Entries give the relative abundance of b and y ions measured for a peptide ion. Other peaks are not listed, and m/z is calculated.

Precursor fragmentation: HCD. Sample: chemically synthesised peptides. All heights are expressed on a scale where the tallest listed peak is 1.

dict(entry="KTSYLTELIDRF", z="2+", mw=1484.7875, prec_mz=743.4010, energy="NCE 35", peaks=[(893.473, 1.000, "y(7)"), (322.187, 0.705, "y(2)"), (1256.652, 0.682, "y(10)"), (1006.557, 0.614, "y(8)"), (1357.700, 0.477, "y(11)"), (663.382, 0.341, "y(5)"), (792.425, 0.318, "y(6)"), (1169.620, 0.318, "y(9)"), (230.150, 0.227, "b(2)"), (166.086, 0.205, "y(1)"), (550.298, 0.159, "y(4)"), (437.214, 0.136, "y(3)"), (593.329, 0.136, "b(5)"), (660.862, 0.114, "b(11) 2+"), (480.245, 0.068, "b(4)"), (936.504, 0.068, "b(8)"), (317.182, 0.045, "b(3)")])

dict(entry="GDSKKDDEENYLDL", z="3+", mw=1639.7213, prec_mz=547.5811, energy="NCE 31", peaks=[(247.129, 1.000, "y(2)"), (132.102, 0.860, "y(1)"), (641.265, 0.620, "b(11) 2+"), (559.733, 0.530, "b(10) 2+"), (755.321, 0.390, "b(13) 2+"), (697.807, 0.130, "b(12) 2+"), (746.332, 0.110, "b(7)"), (1118.460, 0.110, "b(10)"), (173.056, 0.080, "b(2)"), (502.712, 0.080, "b(9) 2+"), (1004.417, 0.080, "b(9)"), (875.374, 0.060, "b(8)"), (516.278, 0.040, "b(5)"), (631.305, 0.040, "b(6)"), (1281.523, 0.040, "b(11)"), (260.088, 0.030, "b(3)"), (438.191, 0.030, "b(8) 2+"), (360.213, 0.020, "y(3)"), (373.669, 0.020, "b(7) 2+"), (388.183, 0.010, "b(4)")])

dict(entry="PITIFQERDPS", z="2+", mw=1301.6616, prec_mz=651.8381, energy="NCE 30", peaks=[(1092.532, 1.000, "y(9)"), (878.400, 0.700, "y(7)"), (211.144, 0.480, "b(2)"), (312.192, 0.430, "b(3)"), (991.484, 0.280, "y(8)"), (203.103, 0.210, "y(2)"), (731.332, 0.190, "y(6)"), (1205.616, 0.140, "y(10)"), (603.273, 0.130, "y(5)"), (1100.573, 0.110, "b(9)"), (474.231, 0.090, "y(4)"), (425.276, 0.070, "b(4)"), (550.790, 0.070, "b(9) 2+"), (106.050, 0.040, "y(1)"), (439.704, 0.020, "y(7) 2+"), (572.344, 0.020, "b(5)")])